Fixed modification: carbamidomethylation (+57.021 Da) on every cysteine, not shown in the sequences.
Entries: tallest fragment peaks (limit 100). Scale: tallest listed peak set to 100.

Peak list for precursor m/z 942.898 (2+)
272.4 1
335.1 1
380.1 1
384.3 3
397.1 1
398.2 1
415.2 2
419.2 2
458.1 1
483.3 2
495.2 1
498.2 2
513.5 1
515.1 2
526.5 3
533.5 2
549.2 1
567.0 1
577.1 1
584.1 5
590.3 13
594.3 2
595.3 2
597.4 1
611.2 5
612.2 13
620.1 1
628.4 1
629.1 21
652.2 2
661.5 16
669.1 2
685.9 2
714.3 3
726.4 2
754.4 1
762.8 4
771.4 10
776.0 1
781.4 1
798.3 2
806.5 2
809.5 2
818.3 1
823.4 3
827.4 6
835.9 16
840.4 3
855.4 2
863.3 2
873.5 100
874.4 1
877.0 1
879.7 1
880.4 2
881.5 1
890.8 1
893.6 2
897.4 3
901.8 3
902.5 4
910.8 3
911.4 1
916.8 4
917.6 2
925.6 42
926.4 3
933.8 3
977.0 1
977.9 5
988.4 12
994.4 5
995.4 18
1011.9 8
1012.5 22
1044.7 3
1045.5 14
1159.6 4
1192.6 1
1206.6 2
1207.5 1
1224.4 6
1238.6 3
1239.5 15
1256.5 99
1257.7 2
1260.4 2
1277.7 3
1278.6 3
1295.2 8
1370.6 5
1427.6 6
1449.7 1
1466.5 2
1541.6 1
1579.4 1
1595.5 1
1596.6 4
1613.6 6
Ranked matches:
#1 DVENGNPNGDPDAGNM(+15.99)PR (secure)
Molecular formula: C73H113N25O32S | Intensity explained: 72% | Taxon: Acetobacterium wieringae | Measured neutral mass: 1883.781 Da | Order not fixed by the main ion series: D1-V2, P11-D12, G14-N15, P17-R18
Fragment assignments: 873.5 y8; 1256.5 y12; 1012.5 b10; 629.1 b6; 995.4 b10-NH3; 661.5 y6; 835.9 y16^2; 1239.5 y12-NH3; 1045.5 y10; 612.2 b6-NH3; 590.3 y5; 988.4 y9; 771.4 y15^2; 1224.4 b12; 1427.6 y14; 1613.6 b16; 1370.6 y13; 994.4 b10-H2O; 611.2 b6-H2O; 1596.6 b16-NH3; 1159.6 y11; 1278.6 b13-NH3; 1277.7 b13-H2O; 897.4 b9; 1238.6 y12-H2O; 714.3 y14^2; 933.8 precursor-H2O^2; 823.4 b8-NH3; 840.4 b8; 880.4 b9-NH3; 515.1 b5; 1257.7 y12+i; 419.2 y3; 1466.5 b15; 881.5 b9-NH3+i; 874.4 y8+i

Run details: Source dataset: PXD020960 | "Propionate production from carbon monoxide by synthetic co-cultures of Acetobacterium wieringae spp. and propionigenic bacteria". The study's record names Acetobacterium wieringae and Anaerotignum neopropionicum DSM 3847. Conditions of this sample: strain: Acetobacterium wieringae strain JM + Anaerotignum neopropionicum DSM 3847; material: cell pellet; treatment: carbon monoxide with 20 mM acetate; medium: basal medium with 1 mM formate, 0.1 g/L yeast extract, 20 mM acetate, CO/N2/CO2 (50:30:20) headspace; time: day 15; extract: SDS lysate, in-gel trypsin digest; fraction: gel slice 3. The peptides result from digestion with trypsin. Measured on LTQ Orbitrap (CID). Fragment masses are of low resolution, good to about 0.5 m/z.